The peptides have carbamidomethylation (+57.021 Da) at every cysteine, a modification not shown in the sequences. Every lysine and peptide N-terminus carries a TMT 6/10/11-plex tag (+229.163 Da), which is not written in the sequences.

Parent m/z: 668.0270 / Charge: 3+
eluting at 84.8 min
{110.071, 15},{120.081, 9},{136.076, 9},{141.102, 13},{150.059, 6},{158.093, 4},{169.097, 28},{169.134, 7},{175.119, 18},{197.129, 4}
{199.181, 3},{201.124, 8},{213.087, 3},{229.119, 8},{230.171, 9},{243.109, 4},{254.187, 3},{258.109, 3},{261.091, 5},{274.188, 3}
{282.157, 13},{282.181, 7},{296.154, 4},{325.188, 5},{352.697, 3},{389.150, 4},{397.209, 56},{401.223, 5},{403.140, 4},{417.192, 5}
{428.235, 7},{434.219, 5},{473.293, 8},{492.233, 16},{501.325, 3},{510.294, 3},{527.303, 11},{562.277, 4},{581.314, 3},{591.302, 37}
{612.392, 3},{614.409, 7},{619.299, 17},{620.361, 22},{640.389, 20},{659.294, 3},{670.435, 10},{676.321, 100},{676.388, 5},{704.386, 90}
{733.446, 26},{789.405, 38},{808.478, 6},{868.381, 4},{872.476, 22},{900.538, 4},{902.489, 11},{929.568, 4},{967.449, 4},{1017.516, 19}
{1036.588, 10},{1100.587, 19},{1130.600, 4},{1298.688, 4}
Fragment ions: 175.119: y1 +R | 274.188: y2 +V | 434.219: y3 +C | 562.277: y4 +Q | 619.299: y5 +G | 676.321: y6 +G | 789.405: y7 +L | 902.489: y8 +L | 1017.516: y9 +D | 1130.600: y10 +I | 1298.688: y12 +PA | 492.233: b2 +M(ox)D | 591.302: b3 +V | 704.386: b4 +I | 872.476: b6 +PA | 1100.587: b8 +ID | 158.093: y1-NH3 | 417.192: y3-NH3 | 659.294: y6-NH3 | 428.235: b2-CH4SO | 527.303: b3-CH4SO | 640.389: b4-CH4SO | 808.478: b6-CH4SO | 1036.588: b8-CH4SO | 676.388: a4 | 141.102: PA-CO internal | 169.097: PA internal | 201.124: ID-CO internal | 229.119: ID internal | 243.109: GGQ internal | 282.181: IPA internal | 397.209: PAID internal | 403.140: GGQC internal | 510.294: PAIDL internal | 230.171: cleaved tag
Candidate: M(ox)DVIPAIDLLGGQCVR (firm)
Calculated monoisotopic mass: 2001.0590 Da | Bond coverage: 13 of 15 | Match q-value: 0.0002 | Protein match: 1-(5-phosphoribosyl)-5-[(5-phosphoribosylamino)methylideneamino] imidazole-4-carboxamide isomerase (hisA, Q8GJM0) | Residues: 1-16 | Protein's organism: Synechococcus elongatus

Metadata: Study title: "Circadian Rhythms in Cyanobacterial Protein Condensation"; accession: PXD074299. This one is from Synechococcus elongatus PCC 7942 = FACHB-805. Experimental condition: strain: PCC 7942; time: dawn; extract: soluble supernatant fraction. Digest: trypsin. Spectra were acquired by HCD fragmentation; the instrument was Orbitrap Fusion Lumos.